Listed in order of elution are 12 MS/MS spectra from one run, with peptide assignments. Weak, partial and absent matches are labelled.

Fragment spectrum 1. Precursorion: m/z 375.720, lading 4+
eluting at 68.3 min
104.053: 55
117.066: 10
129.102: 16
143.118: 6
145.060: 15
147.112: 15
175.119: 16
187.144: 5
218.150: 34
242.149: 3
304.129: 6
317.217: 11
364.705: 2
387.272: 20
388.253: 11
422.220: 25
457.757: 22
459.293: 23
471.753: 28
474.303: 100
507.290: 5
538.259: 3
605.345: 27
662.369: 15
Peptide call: GGRVTKEDVVAAVAK, probability 99%
Molecular formula: C64H114N20O21; Neutral mass: 1498.851 Da
Matched peaks: 147.112 (y1), 218.150 (y2), 317.217 (y3), 388.253 (y4), 459.293 (y5), 364.705 (b7++), 422.220 (b8++), 471.753 (b9++), 129.102 (y1-H2O), 242.149 (int(VAA))

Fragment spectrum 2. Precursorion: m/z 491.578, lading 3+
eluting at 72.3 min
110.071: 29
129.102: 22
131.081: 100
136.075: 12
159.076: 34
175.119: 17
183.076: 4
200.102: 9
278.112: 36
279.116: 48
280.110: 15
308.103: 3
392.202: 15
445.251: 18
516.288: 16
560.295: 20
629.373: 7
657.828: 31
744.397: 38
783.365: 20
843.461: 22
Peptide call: SAGYNHVDLAAAQR, probability 99%
Molecular formula: C62H97N21O21; Neutral mass: 1471.712 Da
Matched peaks: 175.119 (y1), 445.251 (y4), 516.288 (y5), 629.373 (y6), 744.397 (y7), 843.461 (y8), 657.828 (y12++), 159.076 (b2), 131.081 (a2), 200.102 (int(AQ)), 278.112 (int(YN)), 110.071 (Imm-H), 136.075 (Imm-Y)

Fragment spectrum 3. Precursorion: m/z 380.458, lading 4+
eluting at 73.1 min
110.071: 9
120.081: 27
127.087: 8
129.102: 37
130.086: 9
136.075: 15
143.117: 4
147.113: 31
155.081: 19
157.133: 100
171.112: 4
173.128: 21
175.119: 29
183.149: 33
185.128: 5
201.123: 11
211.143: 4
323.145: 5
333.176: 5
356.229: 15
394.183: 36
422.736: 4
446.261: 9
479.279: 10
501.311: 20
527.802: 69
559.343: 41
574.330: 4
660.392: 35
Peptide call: HGQAAPIEALRAER, probability 90%
Molecular formula: C64H107N23O20; Neutral mass: 1517.803 Da
Matched peaks: 175.119 (y1), 422.736 (y7++), 479.279 (y8++), 527.802 (y9++), 323.145 (b3), 394.183 (b4), 110.071 (Imm-H)

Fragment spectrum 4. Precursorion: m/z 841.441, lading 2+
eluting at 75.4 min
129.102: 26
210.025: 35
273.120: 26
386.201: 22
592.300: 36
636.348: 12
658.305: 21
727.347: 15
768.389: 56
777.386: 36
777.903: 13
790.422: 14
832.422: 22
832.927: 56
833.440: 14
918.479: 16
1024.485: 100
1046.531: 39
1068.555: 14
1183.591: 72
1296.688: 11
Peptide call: TGNLLHQQFAGRPDK, probability 99%
Molecular formula: C73H116N24O22; Neutral mass: 1680.867 Da
Matched peaks: 790.422 (y7), 918.479 (y8), 1046.531 (y9), 1183.591 (y10), 592.300 (y10++), 1296.688 (y11), 273.120 (b3), 386.201 (b4), 636.348 (b6), 768.389 (b14++), 129.102 (y1-H2O), 832.422 (precursor-H2O++), 832.927 (precursor-NH3++)

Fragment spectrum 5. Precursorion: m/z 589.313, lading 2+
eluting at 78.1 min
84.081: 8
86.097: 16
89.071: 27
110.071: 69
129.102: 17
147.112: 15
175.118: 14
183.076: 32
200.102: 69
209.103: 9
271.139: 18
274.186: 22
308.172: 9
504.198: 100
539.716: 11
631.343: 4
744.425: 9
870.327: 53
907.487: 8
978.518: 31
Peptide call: AQAYINEVAAK, probability 99%
Molecular formula: C52H84N14O17; Neutral mass: 1176.611 Da
Matched peaks: 147.112 (y1), 631.343 (y6), 744.425 (y7), 907.487 (y8), 978.518 (y9), 200.102 (b2), 271.139 (b3), 129.102 (y1-H2O), 183.076 (b2-NH3), 84.081 (Imm-K-NH3), 86.097 (Imm-L/I)

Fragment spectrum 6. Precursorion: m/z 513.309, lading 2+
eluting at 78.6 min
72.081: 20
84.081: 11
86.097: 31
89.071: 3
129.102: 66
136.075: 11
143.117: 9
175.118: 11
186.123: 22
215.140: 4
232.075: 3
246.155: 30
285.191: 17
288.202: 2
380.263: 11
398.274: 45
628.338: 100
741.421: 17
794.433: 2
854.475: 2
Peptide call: VGKLPGLDAR, probability 90%
Molecular formula: C45H80N14O13; Neutral mass: 1024.603 Da
Matched peaks: 175.118 (y1), 246.155 (y2), 628.338 (y6), 741.421 (y7), 285.191 (b3), 398.274 (b4), 380.263 (b4-H2O), 129.102 (a2), 186.123 (int(GK)), 72.081 (Imm-V), 84.081 (Imm-K-NH3), 86.097 (Imm-L/I)

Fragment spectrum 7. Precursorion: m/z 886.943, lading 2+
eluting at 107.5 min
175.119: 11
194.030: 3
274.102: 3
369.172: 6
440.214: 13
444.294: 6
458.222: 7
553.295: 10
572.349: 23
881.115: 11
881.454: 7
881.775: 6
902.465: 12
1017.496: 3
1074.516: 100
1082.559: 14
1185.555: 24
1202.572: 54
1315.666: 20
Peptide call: LADGTLQGDNTDGAGLVR, probability 90%
Molecular formula: C72H121N23O29; Neutral mass: 1771.871 Da
Matched peaks: 175.119 (y1), 444.294 (y4), 572.349 (y6), 902.465 (y9), 1017.496 (y10), 1074.516 (y11), 1202.572 (y12), 1315.666 (y13), 458.222 (b5), 1185.555 (y12-NH3), 440.214 (b5-H2O), 553.295 (b6-H2O), 274.102 (int(DGT))

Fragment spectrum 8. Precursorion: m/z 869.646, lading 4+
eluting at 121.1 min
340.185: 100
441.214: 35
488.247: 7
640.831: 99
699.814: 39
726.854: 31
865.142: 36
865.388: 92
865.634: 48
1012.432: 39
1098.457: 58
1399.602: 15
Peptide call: GRRPPDSDVSSEDAEFYDGDHGLKDLESPER, probability 60%
Neutral mass: 3474.555 Da
Matched peaks: 488.247 (y4), 640.831 (y11++), 726.854 (y13++), 340.185 (b6++), 441.214 (b8++), 699.814 (b13++), 1012.432 (b18++), 1098.457 (b20++), 865.142 (precursor-H2O++++), 865.388 (precursor-NH3++++), 865.634 (precursor-NH3++++ iso1)

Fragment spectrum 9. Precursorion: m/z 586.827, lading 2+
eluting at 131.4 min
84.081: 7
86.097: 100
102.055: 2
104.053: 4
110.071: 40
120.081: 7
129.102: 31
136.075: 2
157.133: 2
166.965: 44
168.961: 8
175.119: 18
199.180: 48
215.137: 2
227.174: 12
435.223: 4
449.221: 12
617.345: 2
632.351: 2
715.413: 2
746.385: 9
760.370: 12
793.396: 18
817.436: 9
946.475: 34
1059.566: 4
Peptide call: IIENAC(+57.02)ALLR, probability 99%
Molecular formula: C50H89N15O15S; Neutral mass: 1171.639 Da
Matched peaks: 175.119 (y1), 632.351 (y5), 817.436 (y7), 946.475 (y8), 1059.566 (y9), 227.174 (b2), 199.180 (a2), 86.097 (Imm-L/I), 102.055 (Imm-E)

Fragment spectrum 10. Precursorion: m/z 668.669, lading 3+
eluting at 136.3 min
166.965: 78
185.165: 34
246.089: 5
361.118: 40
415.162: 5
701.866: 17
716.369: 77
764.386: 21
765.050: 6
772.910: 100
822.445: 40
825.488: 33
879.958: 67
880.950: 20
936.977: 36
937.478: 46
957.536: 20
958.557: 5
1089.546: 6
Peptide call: MNDVLWRPSTTQIEASR, probability 90%
Molecular formula: C85H138N26O28S; Neutral mass: 2002.985 Da
Matched peaks: 1089.546 (y10), 716.369 (y12++), 772.910 (y13++), 822.445 (y14++), 879.958 (y15++), 936.977 (y16++), 246.089 (b2), 361.118 (b3), 937.478 (y16++ iso1)

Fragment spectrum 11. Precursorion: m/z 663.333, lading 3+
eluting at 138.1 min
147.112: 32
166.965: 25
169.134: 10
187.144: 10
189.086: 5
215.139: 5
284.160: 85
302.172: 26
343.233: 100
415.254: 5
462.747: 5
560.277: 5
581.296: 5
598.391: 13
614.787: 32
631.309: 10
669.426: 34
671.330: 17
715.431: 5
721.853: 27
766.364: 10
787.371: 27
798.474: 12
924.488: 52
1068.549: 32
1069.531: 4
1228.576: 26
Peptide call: STLLMTLC(+57.02)GSPQAHSGSIK, probability 99%
Molecular formula: C83H142N24O28S2; Neutral mass: 1986.977 Da
Matched peaks: 147.112 (y1), 924.488 (y9), 462.747 (y9++), 1068.549 (y11), 1228.576 (y12), 614.787 (y12++), 671.330 (y13++), 721.853 (y14++), 787.371 (y15++), 189.086 (b2), 302.172 (b3), 415.254 (b4), 284.160 (b3-H2O), 187.144 (int(TL-CO)), 215.139 (int(TL))

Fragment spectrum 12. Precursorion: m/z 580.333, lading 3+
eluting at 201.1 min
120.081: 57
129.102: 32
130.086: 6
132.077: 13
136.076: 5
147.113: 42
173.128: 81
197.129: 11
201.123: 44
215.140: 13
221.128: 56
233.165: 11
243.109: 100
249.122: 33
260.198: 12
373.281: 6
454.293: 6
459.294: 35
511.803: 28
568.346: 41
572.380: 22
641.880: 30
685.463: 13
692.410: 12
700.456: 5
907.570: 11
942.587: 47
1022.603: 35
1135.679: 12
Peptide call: GGQLTFLDGGHLAVLLK, probability 99%
Molecular formula: C80H131N21O22; Neutral mass: 1737.977 Da
Matched peaks: 147.113 (y1), 260.198 (y2), 373.281 (y3), 907.570 (y9), 454.293 (y9++), 1022.603 (y10), 511.803 (y10++), 1135.679 (y11), 568.346 (y11++), 641.880 (y12++), 692.410 (y13++), 243.109 (b3), 129.102 (y1-H2O), 130.086 (y1-NH3), 197.129 (int(LT-H2O)), 215.140 (int(LT)), 221.128 (int(TF-CO)), 249.122 (int(TF)), 120.081 (Imm-F)

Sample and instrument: Organism(s): Pseudomonas putida KT2440. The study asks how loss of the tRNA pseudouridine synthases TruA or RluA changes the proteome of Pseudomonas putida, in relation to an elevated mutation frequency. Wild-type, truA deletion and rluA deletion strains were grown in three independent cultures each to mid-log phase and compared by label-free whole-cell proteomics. Recorded for this sample: strain: PaW85 (KT2440 isogenic); material: whole cells; genotype: truA deletion; medium: M9 glucose + casamino acids; time: mid-log phase. Digestion of the proteins employed trypsin. Instrument of acquisition: LTQ Orbitrap XL.